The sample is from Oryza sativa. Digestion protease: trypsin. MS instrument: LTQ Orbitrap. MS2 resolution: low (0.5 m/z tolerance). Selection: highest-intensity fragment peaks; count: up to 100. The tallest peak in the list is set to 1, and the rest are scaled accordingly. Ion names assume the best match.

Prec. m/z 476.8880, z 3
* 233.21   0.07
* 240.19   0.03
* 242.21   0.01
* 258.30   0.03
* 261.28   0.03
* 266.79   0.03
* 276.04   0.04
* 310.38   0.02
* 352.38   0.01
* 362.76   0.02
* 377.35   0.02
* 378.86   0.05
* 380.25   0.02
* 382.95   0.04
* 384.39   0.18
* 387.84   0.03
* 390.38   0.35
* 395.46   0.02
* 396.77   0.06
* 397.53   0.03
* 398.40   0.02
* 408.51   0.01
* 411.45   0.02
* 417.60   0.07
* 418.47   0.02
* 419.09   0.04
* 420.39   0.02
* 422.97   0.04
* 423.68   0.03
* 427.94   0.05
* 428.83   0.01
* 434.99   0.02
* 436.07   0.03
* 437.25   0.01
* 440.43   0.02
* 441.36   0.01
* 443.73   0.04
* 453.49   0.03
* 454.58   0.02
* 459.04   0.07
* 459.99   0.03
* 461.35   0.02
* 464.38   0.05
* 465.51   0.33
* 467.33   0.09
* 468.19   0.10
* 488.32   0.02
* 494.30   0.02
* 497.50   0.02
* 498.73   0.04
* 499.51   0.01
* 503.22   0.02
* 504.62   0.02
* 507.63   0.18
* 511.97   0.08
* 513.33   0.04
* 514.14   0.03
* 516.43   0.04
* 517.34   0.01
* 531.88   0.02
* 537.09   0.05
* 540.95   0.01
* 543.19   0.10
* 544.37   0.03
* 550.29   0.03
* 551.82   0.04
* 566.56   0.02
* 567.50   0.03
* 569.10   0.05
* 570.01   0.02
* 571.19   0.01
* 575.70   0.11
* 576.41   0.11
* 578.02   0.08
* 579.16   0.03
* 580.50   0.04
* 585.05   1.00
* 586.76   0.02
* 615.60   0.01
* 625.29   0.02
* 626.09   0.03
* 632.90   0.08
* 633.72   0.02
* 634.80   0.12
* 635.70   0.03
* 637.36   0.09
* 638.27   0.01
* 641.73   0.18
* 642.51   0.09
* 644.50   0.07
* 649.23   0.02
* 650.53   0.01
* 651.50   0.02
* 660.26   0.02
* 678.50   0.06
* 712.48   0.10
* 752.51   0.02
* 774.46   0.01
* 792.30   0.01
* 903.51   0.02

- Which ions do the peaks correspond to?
  233.21 [a2], 261.28 [b2], 390.38 [y10^3], 507.63 [y9-H2O^2 or y9-NH3^2], 550.29 [y5], 585.05 [y10^2], 637.36 [y6 or b5-H2O], 641.73 [b11^2 or y11^2]

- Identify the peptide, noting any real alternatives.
  FLHQEHSNSSDK
Confidence: confident

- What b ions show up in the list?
  b2.

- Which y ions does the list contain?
  y5 and y10.

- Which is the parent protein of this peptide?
  Receptor kinase-like protein Xa21 (B1307A11.12, Q6YUZ7), residues 1007 to 1018 (not unique: other genes encoding it, 1).